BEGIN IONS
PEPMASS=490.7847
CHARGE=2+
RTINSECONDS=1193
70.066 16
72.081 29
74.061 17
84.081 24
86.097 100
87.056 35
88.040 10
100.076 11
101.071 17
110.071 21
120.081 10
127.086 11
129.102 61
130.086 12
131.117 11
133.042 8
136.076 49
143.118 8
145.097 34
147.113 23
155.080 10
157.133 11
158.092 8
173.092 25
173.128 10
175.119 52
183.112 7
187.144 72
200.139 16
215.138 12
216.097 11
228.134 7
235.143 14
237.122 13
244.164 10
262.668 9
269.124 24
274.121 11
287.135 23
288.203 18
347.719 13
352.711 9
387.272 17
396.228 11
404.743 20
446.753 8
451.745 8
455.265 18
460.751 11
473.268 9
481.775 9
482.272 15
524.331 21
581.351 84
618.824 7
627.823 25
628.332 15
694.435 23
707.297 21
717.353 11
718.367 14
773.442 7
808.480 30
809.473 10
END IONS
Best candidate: ATNLGHVIR (prob. 99%)
Molecular formula: C42H73N15O12
Calculated mass: 979.5563 Da
Precursor error: -1.5 ppm
Backbone bonds with an ion: 8 of 8
Order taken from the database: none
Annotated peaks:
  175.119 y1
  288.203 y2
  387.272 y3
  524.331 y4
  262.668 y4 2+
  581.351 y5
  694.435 y6
  347.719 y6 2+
  808.480 y7
  404.743 y7 2+
  455.265 y8 2+
  173.092 b2
  287.135 b3
  158.092 y1-NH3
  396.228 y7-NH3 2+
  446.753 y8-NH3 2+
  155.080 b2-H2O
  269.124 b3-H2O
  145.097 a2
  481.775 p-H2O 2+
  482.272 p-NH3 2+
  200.139 internal NL-CO
  216.097 internal TN
  228.134 internal NL
  72.081 Imm-V
  74.061 Imm-T
  86.097 Imm-L/I
  87.056 Imm-N
  110.071 Imm-H

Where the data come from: Proteolytic enzyme: trypsin.